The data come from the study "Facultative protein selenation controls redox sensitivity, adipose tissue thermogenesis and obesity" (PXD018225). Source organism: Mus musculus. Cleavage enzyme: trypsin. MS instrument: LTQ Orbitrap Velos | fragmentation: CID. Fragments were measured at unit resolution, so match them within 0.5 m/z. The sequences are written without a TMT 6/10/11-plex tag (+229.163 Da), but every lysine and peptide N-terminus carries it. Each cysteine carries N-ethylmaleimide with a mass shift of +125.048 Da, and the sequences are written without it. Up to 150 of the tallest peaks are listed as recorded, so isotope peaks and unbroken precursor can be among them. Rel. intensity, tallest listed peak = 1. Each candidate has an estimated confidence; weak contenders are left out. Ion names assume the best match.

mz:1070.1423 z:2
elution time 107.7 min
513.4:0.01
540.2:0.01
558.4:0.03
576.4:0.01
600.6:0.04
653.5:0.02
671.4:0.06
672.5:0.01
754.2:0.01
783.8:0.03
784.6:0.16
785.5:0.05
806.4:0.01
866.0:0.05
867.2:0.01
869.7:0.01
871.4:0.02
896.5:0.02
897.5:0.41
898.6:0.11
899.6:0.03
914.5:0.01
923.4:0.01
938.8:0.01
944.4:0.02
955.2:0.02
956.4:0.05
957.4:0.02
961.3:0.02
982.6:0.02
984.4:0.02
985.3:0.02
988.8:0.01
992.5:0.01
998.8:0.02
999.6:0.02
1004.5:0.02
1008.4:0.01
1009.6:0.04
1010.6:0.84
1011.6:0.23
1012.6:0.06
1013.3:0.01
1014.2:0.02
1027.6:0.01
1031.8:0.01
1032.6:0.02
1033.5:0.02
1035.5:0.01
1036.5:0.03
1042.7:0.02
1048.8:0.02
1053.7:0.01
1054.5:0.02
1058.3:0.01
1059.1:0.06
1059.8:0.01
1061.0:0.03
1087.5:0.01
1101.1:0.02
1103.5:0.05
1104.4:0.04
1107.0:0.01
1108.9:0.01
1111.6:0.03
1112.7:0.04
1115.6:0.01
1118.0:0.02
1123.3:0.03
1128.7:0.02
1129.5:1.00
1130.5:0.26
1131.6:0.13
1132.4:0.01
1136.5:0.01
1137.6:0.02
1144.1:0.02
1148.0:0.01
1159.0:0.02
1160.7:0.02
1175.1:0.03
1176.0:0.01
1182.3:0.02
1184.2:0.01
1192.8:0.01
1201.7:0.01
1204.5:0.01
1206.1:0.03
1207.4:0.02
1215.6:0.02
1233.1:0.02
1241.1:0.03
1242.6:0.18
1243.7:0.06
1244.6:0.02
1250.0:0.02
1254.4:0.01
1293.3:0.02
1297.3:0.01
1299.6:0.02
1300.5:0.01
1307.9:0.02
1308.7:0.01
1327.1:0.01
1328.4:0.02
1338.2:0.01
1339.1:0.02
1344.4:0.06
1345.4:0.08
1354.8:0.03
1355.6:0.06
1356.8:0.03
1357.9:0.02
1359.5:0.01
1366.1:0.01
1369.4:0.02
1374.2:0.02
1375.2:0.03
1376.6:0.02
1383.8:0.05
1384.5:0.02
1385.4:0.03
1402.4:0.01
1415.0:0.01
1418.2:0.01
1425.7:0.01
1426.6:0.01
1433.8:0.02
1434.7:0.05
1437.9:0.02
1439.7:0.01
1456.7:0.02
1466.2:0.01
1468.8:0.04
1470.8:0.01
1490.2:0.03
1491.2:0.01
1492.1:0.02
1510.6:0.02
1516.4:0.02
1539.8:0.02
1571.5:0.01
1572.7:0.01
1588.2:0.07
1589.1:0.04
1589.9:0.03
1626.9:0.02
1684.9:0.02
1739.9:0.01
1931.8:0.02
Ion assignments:
671.4 → b4
672.5 → b4 iso1
784.6 → b5
897.5 → b6
898.6 → b6 iso1
1010.6 → b7-H2O
1011.6 → b7-H2O iso1
1061.0 → precursor-H2O^2
1111.6 → y7
1242.6 → y8
1243.7 → y8 iso1
1355.6 → y9
1356.8 → y9 iso1
1468.8 → y10
1626.9 → b12
Peptide call: QVITLLMDEQLLHK
Est. probability: 95%
Molecular formula: C91[13C]8H169N21[15N]2O26S
Theoretical neutral mass: 2138.2539 Da
Error: +7.5 ppm
Share of listed intensity explained: 35%
Bonds covered: 5 of 13
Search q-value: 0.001
Taxon: Mus musculus